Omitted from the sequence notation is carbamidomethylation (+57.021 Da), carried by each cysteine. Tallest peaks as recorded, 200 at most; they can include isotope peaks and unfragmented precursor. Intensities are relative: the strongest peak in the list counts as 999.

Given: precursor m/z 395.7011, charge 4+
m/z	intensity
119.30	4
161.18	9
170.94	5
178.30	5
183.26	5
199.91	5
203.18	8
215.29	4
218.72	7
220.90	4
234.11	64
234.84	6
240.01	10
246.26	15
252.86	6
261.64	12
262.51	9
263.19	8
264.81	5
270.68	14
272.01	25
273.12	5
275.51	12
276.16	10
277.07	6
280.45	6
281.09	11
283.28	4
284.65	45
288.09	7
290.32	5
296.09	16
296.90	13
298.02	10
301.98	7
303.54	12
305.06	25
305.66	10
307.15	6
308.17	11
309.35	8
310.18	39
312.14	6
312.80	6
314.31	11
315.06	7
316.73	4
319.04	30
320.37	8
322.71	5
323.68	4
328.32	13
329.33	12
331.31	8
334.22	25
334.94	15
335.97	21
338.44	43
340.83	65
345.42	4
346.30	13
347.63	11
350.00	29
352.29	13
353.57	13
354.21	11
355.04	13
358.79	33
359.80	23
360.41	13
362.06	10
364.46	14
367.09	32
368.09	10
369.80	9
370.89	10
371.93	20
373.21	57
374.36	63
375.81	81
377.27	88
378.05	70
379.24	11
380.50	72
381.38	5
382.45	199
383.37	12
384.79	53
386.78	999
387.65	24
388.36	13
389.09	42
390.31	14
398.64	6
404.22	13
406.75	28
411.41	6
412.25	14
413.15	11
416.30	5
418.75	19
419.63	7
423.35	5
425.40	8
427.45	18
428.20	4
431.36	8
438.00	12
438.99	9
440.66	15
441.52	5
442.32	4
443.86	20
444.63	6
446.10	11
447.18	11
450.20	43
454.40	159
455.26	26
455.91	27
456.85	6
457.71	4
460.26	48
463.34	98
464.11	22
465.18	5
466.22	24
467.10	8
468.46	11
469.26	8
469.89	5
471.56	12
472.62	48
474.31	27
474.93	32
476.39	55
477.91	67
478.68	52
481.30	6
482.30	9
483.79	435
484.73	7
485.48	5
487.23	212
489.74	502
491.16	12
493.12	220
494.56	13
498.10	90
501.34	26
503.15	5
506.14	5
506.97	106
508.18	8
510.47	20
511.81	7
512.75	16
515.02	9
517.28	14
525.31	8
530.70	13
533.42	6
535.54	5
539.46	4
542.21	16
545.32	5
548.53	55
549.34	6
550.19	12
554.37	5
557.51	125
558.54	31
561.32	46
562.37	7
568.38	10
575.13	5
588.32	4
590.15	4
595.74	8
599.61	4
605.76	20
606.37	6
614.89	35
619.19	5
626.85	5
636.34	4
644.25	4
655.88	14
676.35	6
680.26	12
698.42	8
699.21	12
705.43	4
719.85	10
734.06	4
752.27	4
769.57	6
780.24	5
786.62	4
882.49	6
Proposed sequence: LTHDTSNIHTSTPR
ID confidence: 0.99
Chemical formula: C65H106N22O24
Error: +0.2 ppm
Intensity explained: 28%
Bond coverage: 8 of 13
Neutral mass: 1578.775 Da
Residues whose order the peaks leave open: T2-H3, N7-H9, T12-R14
Explained peaks: 373.21 y3 +TPR, 460.26 y4 +S, 561.32 y5 +T, 463.34 y8^2+ +NIH, 506.97 y9^2+ +S, 557.51 y10^2+ +T, 614.89 y11^2+ +D, 489.74 y13^3+ +TH, 454.40 y8-H2O^2+, 483.79 y13-H2O^3+, 334.22 b3-H2O, 498.10 y9-H2O^2+ or y9-NH3^2+, 562.37 y5 iso1

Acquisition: The study's record names Mus musculus and Rattus norvegicus. Sample conditions: material: brain plasma membrane-enriched fraction; extract: solubilised in ComplexioLyte CL-91. The enzyme used for digestion was trypsin. Fragments were measured at unit resolution, so match them within 0.5 m/z.